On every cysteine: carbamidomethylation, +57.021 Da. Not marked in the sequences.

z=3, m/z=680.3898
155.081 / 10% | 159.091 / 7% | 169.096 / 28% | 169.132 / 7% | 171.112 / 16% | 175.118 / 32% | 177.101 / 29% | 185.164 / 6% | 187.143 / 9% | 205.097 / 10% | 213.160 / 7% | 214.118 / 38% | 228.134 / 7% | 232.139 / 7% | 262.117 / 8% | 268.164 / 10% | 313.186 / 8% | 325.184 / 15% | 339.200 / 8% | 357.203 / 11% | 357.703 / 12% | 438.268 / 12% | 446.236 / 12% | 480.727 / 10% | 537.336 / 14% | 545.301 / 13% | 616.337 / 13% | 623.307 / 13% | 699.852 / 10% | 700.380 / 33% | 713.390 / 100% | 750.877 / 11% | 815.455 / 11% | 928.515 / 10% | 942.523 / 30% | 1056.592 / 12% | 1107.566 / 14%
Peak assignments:
175.118	y1
446.236	y4
545.301	y5
616.337	y6
713.390	y7
171.112	b2
268.164	b3
325.184	b4
438.268	b5
228.134	int GLG
313.186	int AVAA
339.200	int PAVA
537.336	int PGLGIV
Putative peptide: AVPGLGIVYLELTPAVAAER [fairly high, 90%]
Molecular formula: C94H155N23O27
Error: +0.6 ppm
Intensity explained: 43%
Bond coverage: 9 of 19
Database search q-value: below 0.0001
Protein: Gluconokinase (PA2321, G3XD53)
Location: 98-117
Order not shown by the fragments: A1-V2, G6-T13, A17-E19

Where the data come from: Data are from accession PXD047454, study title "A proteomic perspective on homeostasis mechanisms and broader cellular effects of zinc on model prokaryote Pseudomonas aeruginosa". This sample is of Pseudomonas aeruginosa PAO1 origin. Sample conditions: material: cells; medium: M9 minimal medium; time: 16 h (mid-log phase). Peptides were produced with trypsin as the protease. Mass spectrometer used: Q Exactive.